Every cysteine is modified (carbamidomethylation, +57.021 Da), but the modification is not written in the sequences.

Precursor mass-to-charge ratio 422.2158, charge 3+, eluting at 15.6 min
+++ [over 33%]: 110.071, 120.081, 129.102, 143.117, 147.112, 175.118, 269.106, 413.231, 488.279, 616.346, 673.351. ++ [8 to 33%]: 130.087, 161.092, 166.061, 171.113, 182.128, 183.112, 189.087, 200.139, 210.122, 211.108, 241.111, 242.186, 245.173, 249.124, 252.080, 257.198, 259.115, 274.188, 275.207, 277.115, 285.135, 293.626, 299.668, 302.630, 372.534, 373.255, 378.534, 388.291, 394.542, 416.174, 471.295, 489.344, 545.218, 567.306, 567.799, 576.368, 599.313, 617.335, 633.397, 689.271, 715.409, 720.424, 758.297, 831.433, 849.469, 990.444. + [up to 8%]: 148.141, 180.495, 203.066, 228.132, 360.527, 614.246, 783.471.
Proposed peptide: MHFESGSTLKK - 0.99
Elemental formula: C55H89N15O17S
Calculated monoisotopic mass: 1263.6282 Da
Matched intensity: 44%
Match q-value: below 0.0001
Precursor neutral mass: 1263.626 Da
Order not shown by the fragments: none
Matched peaks: Imm-H 110.071 | Imm-F 120.081 | y1-H2O 129.102 | y1-NH3 130.087 | y1 147.112 | a2 241.111 | y4^2+ 245.173 | y2-H2O 257.198 | b2 269.106 | y2 275.207 | y10^3+ 378.534 | y3 388.291 | b3 416.174 | y4 489.344 | b4 545.218 | y10^2+ 567.306 | y5 576.368 | b5-H2O 614.246 | y6 633.397 | b6 689.271 | y7 720.424 | b7-H2O 758.297 | y8 849.469 | b9 990.444

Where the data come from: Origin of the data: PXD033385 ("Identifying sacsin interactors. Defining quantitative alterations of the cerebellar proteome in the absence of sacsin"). The study covers Homo sapiens and Mus musculus. Recorded for this sample: strain: C57BL/6; material: cerebellum; genotype: Sacs knockout; extract: whole tissue lysate (8 M urea); method: Orbitrap Exploris 480. Digestion was done with trypsin. Fragmentation type: HCD.